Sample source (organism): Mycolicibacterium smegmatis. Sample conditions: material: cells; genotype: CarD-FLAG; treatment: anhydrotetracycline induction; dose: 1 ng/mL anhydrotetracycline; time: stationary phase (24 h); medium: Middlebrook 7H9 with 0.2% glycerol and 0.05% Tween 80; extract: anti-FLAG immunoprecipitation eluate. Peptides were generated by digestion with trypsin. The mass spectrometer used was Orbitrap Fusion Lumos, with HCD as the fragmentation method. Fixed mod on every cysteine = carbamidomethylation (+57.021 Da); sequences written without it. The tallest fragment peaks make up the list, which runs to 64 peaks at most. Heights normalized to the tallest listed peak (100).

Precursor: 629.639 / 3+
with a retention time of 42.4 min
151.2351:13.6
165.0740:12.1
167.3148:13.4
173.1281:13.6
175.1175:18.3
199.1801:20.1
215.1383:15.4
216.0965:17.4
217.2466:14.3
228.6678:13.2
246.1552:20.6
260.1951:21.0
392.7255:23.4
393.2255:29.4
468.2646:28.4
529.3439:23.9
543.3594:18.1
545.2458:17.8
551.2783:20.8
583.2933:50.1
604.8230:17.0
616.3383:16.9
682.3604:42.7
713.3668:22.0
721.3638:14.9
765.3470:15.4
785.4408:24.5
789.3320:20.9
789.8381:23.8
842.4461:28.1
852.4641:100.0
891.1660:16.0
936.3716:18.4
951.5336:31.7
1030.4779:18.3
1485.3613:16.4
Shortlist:
  MGICQSCVVGLVDGHVR 90%
Formula: C77H131N25O24S3
Calculated mass: 1885.8961 Da
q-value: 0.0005
Source protein: 2Fe-2S iron-sulfur cluster binding domain protein (MSMEG_1885, A0QTL3)
Location: 338-354
Observed mass: 1885.895 Da
Residues whose order the peaks leave open: M1-C4, Q5-V8, G10-L11, G14-V16
Assignments:
- y1, 175.1175
- y4, 468.2646
- y5, 583.2933
- y6, 682.3604
- y13++, 713.3668
- y8, 852.4641
- b8, 936.3716
- y9, 951.5336